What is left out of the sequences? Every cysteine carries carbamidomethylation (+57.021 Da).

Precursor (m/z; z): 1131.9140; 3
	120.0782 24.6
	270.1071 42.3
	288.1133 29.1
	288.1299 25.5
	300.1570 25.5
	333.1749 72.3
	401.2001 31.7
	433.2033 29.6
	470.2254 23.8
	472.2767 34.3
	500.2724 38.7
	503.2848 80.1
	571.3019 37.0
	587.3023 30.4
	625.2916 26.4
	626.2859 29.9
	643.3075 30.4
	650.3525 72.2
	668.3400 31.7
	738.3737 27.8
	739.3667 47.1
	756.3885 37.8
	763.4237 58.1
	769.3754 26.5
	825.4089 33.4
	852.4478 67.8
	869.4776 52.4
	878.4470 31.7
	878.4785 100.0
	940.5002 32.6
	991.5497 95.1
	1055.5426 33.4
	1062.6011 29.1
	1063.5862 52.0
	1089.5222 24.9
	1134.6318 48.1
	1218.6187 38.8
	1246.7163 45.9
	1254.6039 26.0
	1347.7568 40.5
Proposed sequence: GTEIVANAIADSEAFSIAGGGDTLAAIDLFGIADK
Confidence in the match: confident, 99%
Modifications: none
Monoisotopic mass: 3392.6987 Da
Backbone bonds with an ion: 17 of 34
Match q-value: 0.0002
From protein: Phosphoglycerate kinase (pgk, Q8XD03)
Protein positions: 321-355
Stretches of unproven order: G1-E3, N7-A8, S12-D22, L24-A25, G31-I32, A33-K35
Ion assignments:
- y3, 333.1749
- y5, 503.2848
- y6, 650.3525
- y7, 763.4237
- y8, 878.4470
- y9, 991.5497
- y10, 1062.6011
- y12, 1246.7163
- y13, 1347.7568
- b3, 288.1133
- b4, 401.2001
- b5, 500.2724
- b6, 571.3019
- b8, 756.3885
- b9, 869.4776
- b10, 940.5002
- b11, 1055.5426
- y25-H2O++, 1218.6187
- b3-H2O, 270.1071
- b8-H2O, 738.3737
- b8-NH3, 739.3667
- b9-NH3, 852.4478
- b13-NH3, 1254.6039
- a5, 472.2767
- internal IAD, 300.1570
- immonium F, 120.0782

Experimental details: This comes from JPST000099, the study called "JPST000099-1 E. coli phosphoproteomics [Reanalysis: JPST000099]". The sample originates from Escherichia coli. The sample: extract: phosphopeptide enrichment. The peptides result from digestion with trypsin. Instrument = TripleTOF 5600.